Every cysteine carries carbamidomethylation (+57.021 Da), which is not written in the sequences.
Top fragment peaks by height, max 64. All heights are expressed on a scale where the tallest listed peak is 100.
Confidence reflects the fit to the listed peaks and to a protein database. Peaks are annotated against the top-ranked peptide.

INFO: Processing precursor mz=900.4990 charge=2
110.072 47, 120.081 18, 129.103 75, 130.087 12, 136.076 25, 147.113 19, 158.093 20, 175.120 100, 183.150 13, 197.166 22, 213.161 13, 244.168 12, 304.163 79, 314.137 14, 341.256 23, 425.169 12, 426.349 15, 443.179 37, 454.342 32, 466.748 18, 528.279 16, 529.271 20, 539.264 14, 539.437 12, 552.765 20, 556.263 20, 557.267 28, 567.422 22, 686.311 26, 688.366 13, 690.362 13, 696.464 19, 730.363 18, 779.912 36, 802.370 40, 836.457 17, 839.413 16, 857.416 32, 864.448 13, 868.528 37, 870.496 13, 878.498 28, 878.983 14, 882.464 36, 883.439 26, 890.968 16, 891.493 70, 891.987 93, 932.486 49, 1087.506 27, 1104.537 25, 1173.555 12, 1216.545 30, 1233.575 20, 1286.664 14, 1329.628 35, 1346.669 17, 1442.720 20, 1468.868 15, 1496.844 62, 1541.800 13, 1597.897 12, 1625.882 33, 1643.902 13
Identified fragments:
175.120  y(1) +R
304.163  y(2) +E
690.362  y(5) +RTE
932.486  y(7) +LE
466.748  y(7)^2
1104.537  y(9) +GD
552.765  y(9)^2
1233.575  y(10) +E
1346.669  y(11) +I
779.912  y(13)^2 +VI
836.457  y(14)^2 +L
341.256  b(3) +KLV
454.342  b(4) +I
567.422  b(5) +I
696.464  b(6) +E
868.528  b(8) +GD
1496.844  b(13)
1625.882  b(14) +E
158.093  y(1)-NH3
802.370  y(6)-NH3
1087.506  y(9)-NH3
1216.545  y(10)-NH3
1329.628  y(11)-NH3
1442.720  y(12)-NH3
1541.800  y(13)-NH3
426.349  a(4)
1597.897  a(14)
891.493  parent-H2O^2
891.987  parent-NH3^2
213.161  internal-LV
Candidate: KLVIIEGDLERTEER
Estimated confidence: confident, 99%
Other candidates: none
PTMs: none; Elemental formula: C77H134N22O27; Matched intensity: 58%; Bonds covered: 10 of 14; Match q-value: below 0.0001; Protein match: Tropomyosin alpha-3 chain (TPM3, P06753); Protein positions: 169-183; Protein's organism: Homo sapiens; Residues whose order the peaks leave open: G7-D8, L9-E10, R11-E13

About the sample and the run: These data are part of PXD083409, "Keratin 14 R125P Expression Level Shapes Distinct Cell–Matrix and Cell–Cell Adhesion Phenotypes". Species: Homo sapiens. Proteins were subjected to digestion with trypsin. The instrument used was Q Exactive HF.